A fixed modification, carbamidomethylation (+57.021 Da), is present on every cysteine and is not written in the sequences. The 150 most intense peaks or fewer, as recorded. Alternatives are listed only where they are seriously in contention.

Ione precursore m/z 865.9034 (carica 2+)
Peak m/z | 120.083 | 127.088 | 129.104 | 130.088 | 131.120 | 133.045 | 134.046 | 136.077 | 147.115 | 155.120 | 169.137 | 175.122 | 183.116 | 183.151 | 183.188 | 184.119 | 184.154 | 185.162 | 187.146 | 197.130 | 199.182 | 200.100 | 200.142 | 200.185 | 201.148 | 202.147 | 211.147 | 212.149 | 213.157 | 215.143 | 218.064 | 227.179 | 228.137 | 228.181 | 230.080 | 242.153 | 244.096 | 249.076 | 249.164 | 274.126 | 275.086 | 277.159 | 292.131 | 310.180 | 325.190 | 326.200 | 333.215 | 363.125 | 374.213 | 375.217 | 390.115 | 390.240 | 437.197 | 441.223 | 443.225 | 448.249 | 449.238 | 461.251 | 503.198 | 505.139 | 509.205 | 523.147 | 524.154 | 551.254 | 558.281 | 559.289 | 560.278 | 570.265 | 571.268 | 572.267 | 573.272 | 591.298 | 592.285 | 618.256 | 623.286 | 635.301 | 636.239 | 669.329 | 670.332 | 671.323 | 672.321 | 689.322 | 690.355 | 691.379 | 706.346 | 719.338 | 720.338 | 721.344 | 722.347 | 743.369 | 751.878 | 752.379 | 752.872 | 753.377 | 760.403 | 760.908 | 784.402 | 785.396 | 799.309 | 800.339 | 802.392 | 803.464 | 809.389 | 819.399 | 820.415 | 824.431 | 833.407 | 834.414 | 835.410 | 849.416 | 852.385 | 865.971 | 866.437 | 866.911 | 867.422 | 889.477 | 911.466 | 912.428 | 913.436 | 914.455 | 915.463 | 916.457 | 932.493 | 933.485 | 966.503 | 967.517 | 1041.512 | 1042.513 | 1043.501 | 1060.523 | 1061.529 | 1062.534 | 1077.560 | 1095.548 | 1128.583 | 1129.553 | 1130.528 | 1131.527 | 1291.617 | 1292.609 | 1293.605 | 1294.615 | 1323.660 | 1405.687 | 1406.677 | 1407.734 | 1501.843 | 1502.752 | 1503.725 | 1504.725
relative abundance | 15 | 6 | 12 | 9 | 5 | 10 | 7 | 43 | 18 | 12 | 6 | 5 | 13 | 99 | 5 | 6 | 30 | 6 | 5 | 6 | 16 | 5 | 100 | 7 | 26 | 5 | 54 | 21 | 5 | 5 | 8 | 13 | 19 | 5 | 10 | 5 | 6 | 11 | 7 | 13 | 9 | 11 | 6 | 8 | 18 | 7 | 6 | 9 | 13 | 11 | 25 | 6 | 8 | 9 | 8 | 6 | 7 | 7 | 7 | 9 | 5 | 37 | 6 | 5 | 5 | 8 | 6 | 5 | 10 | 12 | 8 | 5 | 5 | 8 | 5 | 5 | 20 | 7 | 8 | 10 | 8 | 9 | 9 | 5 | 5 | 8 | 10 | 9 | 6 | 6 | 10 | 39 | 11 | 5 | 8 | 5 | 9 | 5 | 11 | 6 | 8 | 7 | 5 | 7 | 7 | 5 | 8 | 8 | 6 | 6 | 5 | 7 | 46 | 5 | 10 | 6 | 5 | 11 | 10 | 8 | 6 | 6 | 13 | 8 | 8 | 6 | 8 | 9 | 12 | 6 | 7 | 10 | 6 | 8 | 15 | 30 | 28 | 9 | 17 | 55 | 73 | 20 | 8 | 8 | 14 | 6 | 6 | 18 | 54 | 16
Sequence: GDYQK(carb)ALLYLCGGDD 0.35
Fragment ions:
- imm(C(cam)), 133.045
- y1, 134.046
- imm(Y), 136.077
- y2, 249.076
- y4, 363.125
- y5-H2O, 505.139
- y5, 523.147
- y5 13C, 524.154
- b5-NH3, 618.256
- y6, 636.239
- y12-H2O²⁺, 689.322
- y7, 799.309
- b7-NH3, 802.392
- b7, 819.399
- b8-H2O, 914.455
- b8-H2O 13C, 915.463
- b8, 932.493
- b9-H2O, 1077.560
- b9, 1095.548

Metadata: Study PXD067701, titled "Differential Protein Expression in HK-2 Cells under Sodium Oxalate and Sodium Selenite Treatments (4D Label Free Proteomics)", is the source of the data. The material is from Homo sapiens. Digested with trypsin. The peptide ions were fragmented by HCD; the mass spectrometer was Q Exactive.